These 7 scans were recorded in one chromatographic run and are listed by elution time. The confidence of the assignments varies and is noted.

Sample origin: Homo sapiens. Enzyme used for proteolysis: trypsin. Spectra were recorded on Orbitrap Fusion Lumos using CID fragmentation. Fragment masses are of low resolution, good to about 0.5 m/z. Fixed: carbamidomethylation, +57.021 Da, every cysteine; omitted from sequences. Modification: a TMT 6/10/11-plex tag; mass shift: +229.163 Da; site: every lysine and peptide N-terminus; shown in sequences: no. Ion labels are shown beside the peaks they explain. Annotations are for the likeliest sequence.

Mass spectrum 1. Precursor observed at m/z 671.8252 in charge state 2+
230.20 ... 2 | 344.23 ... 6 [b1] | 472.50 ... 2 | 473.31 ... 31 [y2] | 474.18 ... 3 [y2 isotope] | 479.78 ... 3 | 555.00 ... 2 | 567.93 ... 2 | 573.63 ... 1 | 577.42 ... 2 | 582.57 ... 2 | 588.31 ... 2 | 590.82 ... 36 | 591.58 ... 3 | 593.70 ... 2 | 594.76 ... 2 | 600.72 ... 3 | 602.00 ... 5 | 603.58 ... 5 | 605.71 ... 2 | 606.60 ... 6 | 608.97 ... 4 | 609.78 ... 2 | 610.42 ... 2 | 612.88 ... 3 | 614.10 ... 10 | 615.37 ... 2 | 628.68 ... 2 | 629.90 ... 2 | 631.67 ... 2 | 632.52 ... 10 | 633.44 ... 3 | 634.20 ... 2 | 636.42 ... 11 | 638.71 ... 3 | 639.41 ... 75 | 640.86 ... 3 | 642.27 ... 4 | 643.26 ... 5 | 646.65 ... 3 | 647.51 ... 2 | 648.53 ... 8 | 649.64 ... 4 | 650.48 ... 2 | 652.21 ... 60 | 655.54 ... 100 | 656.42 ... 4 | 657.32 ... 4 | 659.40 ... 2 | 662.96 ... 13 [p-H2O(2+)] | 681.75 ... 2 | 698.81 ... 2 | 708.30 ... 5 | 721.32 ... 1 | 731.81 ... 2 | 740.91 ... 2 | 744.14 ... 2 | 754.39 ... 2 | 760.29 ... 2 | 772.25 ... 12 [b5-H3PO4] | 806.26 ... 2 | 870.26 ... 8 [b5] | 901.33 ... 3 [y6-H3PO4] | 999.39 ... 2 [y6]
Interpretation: NPM[Oxidation]S[Phospho]DPK (prob. 0.90)

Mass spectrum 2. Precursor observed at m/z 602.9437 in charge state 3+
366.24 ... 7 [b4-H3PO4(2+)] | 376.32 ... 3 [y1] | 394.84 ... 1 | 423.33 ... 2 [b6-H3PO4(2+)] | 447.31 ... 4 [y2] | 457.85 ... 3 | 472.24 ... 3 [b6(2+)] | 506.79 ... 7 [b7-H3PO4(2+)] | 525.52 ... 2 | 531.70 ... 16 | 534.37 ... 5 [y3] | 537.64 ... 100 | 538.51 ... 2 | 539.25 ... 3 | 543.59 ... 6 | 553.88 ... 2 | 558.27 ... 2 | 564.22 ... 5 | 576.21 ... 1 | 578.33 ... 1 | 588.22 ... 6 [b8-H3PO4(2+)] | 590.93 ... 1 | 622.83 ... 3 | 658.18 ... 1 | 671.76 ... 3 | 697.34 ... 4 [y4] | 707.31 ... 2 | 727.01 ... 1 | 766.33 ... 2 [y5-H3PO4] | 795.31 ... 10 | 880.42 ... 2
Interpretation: REFS[Phospho]GGS[Phospho]YSAK (prob. 0.99)

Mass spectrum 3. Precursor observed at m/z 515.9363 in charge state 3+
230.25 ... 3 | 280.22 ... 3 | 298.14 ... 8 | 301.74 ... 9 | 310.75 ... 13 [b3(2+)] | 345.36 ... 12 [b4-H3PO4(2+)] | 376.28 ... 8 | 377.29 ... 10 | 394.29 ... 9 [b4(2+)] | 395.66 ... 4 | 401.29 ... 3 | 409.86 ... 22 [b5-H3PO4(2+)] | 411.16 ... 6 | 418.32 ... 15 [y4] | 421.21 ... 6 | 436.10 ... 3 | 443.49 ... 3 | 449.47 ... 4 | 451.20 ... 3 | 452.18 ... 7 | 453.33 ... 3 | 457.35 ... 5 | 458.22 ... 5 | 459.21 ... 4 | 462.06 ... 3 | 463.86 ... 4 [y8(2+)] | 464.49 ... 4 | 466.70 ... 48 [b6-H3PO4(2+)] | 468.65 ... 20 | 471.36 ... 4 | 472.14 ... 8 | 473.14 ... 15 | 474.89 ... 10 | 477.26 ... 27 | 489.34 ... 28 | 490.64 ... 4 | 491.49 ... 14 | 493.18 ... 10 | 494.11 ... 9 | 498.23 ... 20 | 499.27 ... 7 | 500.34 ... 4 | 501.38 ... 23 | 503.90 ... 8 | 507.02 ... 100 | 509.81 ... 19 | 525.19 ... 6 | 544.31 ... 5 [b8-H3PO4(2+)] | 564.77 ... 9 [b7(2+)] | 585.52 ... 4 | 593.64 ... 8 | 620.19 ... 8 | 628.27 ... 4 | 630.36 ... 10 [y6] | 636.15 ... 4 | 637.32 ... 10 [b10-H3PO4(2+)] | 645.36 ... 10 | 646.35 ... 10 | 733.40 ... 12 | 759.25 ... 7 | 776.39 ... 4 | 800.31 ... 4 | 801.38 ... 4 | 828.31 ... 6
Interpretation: YARS[Phospho]EIVGVSR (prob. 0.99)

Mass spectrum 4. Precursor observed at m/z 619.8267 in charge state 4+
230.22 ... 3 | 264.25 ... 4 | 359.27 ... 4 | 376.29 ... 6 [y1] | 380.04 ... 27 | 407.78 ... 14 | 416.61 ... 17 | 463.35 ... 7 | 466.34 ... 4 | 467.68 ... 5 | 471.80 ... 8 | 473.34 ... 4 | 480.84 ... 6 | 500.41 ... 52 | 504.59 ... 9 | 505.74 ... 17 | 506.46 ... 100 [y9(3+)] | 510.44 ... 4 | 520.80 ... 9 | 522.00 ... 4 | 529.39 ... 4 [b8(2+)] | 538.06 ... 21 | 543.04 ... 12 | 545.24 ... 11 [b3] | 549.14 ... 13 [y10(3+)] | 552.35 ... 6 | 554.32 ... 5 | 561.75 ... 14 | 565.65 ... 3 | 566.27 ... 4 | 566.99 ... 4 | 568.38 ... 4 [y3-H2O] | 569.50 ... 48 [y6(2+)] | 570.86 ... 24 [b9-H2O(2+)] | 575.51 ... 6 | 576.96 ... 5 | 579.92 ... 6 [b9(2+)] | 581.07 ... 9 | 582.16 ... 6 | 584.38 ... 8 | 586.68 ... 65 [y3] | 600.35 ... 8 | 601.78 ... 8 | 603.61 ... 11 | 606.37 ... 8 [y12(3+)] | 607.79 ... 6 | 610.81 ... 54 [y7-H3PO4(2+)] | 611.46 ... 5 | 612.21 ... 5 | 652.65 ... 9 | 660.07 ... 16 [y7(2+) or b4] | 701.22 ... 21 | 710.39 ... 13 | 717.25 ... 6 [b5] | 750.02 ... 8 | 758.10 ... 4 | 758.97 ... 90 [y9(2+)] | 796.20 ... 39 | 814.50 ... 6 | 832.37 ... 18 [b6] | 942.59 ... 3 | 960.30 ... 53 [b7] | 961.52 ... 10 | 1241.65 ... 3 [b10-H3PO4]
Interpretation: EGEDGDQPTT[Phospho]PPKPLK (prob. 0.90) / EGEDGDQPT[Phospho]TPPKPLK (prob. 0.10)

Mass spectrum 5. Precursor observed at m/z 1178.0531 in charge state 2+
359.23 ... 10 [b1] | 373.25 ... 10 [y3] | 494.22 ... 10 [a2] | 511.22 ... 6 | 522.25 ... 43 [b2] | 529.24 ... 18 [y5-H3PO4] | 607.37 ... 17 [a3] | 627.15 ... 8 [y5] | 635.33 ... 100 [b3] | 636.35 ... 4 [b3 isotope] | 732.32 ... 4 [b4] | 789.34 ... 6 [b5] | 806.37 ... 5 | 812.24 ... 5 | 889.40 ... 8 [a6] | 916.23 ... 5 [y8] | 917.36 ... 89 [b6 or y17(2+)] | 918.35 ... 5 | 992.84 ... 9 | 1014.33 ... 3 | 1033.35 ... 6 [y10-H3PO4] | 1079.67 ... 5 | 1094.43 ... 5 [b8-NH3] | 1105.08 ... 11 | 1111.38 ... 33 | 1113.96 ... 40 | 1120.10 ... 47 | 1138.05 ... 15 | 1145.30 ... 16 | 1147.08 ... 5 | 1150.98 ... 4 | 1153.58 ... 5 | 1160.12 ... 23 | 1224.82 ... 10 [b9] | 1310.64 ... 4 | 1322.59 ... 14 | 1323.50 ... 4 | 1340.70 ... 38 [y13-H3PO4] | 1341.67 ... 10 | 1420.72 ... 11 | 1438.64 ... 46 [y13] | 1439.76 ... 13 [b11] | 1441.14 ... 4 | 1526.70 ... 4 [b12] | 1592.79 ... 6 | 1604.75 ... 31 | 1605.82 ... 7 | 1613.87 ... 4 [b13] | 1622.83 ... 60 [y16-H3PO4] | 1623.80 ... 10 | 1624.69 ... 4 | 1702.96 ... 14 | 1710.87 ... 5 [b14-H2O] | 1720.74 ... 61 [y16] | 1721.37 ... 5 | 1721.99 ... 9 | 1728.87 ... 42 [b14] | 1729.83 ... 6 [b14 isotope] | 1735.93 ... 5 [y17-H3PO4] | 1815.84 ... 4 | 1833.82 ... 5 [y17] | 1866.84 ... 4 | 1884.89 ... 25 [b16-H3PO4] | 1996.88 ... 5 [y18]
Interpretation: EYIPGQPPLSQSSDSS[Phospho]PTR (prob. 0.95)

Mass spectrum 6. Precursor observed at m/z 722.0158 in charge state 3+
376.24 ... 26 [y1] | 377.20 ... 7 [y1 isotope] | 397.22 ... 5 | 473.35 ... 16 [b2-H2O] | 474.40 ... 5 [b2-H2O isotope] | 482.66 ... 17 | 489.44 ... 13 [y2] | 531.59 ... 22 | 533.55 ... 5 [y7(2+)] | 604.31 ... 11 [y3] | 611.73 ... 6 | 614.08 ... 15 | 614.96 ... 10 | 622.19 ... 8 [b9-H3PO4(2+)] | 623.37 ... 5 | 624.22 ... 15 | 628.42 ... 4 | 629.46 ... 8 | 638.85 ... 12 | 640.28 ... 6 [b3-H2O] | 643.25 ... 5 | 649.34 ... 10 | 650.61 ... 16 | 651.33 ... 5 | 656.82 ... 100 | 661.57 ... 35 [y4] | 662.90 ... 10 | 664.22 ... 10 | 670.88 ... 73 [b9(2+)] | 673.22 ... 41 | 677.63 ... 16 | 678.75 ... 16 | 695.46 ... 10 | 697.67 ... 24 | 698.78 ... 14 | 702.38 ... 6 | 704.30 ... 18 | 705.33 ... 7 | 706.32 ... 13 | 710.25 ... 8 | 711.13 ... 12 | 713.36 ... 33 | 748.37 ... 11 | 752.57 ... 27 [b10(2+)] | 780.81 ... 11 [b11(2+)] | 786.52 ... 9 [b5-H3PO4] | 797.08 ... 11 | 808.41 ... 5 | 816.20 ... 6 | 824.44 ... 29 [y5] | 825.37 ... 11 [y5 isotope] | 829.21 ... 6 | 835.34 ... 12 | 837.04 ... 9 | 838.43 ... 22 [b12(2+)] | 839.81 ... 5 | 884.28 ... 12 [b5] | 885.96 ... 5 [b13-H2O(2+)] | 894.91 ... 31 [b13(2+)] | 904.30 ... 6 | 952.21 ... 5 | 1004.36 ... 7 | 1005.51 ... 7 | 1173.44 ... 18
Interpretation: TCS[Phospho]PESQQIYGDIK (prob. 0.75) / T[Phospho]CSPESQQIYGDIK (prob. 0.15)

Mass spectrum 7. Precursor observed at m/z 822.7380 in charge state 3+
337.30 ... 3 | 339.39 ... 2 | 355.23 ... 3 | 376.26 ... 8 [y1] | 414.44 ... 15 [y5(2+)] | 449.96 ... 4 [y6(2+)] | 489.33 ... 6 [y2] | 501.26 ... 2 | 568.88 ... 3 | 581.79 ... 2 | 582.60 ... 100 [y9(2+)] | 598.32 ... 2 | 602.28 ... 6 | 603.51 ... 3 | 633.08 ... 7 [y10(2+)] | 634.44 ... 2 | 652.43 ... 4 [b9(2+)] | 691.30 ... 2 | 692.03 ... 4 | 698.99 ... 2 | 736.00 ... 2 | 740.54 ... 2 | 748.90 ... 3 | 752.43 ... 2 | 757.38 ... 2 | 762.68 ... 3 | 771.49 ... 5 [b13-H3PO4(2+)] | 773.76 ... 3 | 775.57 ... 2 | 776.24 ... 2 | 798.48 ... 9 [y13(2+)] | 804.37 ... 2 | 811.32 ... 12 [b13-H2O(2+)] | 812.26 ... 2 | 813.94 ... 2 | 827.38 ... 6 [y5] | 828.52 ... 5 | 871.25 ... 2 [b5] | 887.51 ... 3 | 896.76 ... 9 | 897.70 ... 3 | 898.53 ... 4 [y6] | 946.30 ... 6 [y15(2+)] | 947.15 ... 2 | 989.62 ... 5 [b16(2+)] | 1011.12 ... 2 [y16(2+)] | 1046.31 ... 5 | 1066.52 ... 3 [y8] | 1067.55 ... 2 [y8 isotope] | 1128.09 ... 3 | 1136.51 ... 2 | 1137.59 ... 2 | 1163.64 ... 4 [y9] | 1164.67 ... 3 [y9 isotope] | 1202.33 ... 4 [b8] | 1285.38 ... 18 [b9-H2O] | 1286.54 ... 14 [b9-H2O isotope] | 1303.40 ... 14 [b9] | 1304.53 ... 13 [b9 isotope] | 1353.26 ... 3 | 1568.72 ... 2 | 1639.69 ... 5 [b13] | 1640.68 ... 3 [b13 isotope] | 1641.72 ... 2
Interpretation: ESES[Phospho]ESDETPPAAPQLIK (prob. 0.55) / ES[Phospho]ESESDETPPAAPQLIK (prob. 0.30) / ESESES[Phospho]DETPPAAPQLIK (prob. 0.10)